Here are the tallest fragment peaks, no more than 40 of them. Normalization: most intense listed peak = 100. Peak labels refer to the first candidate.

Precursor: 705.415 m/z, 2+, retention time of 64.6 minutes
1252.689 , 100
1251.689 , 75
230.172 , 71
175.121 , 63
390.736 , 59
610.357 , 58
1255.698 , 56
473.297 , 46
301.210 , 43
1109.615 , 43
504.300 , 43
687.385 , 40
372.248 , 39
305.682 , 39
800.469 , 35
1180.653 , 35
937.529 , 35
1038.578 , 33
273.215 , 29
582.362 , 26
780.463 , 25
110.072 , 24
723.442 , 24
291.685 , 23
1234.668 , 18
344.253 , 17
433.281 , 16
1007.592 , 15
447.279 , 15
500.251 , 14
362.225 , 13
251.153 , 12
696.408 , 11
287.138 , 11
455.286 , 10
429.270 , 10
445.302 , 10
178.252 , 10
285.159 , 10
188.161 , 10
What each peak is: [(175.121, "y1"), (687.385, "y6"), (800.469, "y7"), (937.529, "y8"), (1038.578, "y9"), (1109.615, "y10"), (301.210, "b1"), (372.248, "b2"), (473.297, "b3"), (610.357, "b4"), (723.442, "b5"), (362.225, "b5(2+)"), (780.463, "b6"), (390.736, "b6(2+)"), (447.279, "b7(2+)"), (1007.592, "b8"), (504.300, "b8(2+)"), (287.138, "y2-NH3"), (500.251, "y4-NH3"), (455.286, "b3-H2O"), (273.215, "a1"), (344.253, "a2"), (445.302, "a3"), (582.362, "a4"), (696.408, "prec-H2O(2+)"), (251.153, "HL internal"), (285.159, "GIN internal"), (110.072, "H immonium"), (230.172, "cleaved tag")]
Peptide call: (+229.16)-AATHLGINVER
Confidence in the match: 99%
Modifications: a TMT 6/10/11-plex tag on the N-terminus; Calculated mass: 1408.7990 Da; Share of listed intensity explained: 69%; Cleavages seen: 9 of 10; Source protein: Transport system permease protein (Dhaf_3251, B8G1L7); Protein positions: 237-247; Measured neutral mass: 1408.815 Da

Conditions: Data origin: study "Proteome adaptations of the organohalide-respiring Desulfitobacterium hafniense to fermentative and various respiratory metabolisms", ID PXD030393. Sample species: Desulfitobacterium hafniense DCB-2. Recorded for this sample: strain: DCB-2; material: cells; extract: OFF-Gel peptide fraction; fraction: 09. Proteins were subjected to digestion with trypsin. The fragmentation method was HCD, and the measurements were made on Orbitrap Fusion Lumos.